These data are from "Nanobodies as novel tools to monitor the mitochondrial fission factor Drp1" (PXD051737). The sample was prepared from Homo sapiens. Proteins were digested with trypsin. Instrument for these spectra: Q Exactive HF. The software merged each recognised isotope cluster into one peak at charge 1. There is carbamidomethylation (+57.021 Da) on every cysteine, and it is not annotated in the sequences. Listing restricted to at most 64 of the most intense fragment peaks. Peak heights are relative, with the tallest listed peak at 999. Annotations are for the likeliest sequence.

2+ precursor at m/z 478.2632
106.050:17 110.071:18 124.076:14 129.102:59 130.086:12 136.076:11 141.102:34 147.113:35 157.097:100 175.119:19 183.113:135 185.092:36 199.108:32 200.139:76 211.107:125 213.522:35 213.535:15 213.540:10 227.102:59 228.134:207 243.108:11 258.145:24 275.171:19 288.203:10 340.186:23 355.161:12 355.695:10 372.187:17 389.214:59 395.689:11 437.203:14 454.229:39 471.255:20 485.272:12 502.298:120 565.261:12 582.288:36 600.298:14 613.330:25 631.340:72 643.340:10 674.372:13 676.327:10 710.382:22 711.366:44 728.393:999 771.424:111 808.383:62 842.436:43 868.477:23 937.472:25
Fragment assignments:
- 129.102: y1-H2O
- 130.086: y1-NH3
- 147.113: y1
- 199.108: int PE-CO
- 200.139: a2
- 211.107: b2-NH3
- 227.102: int PE
- 228.134: b2
- 243.108: int NQ
- 258.145: y2-NH3
- 275.171: y2
- 340.186: int PEL
- 355.695: y6-H2O++
- 372.187: y3-NH3
- 389.214: y3
- 437.203: b4-NH3
- 454.229: b4
- 485.272: y4-NH3
- 502.298: y4
- 582.288: int PELNQ
- 613.330: y5-H2O
- 631.340: y5
- 710.382: y6-H2O
- 711.366: y6-NH3
- 728.393: y6
- 842.436: y7
Top hit: INPELNQK [0.99]
Modifications: none; Elemental formula: C41H70N12O14; Backbone bonds with an ion: 7 of 7; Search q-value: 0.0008; Observed mass: 954.512 Da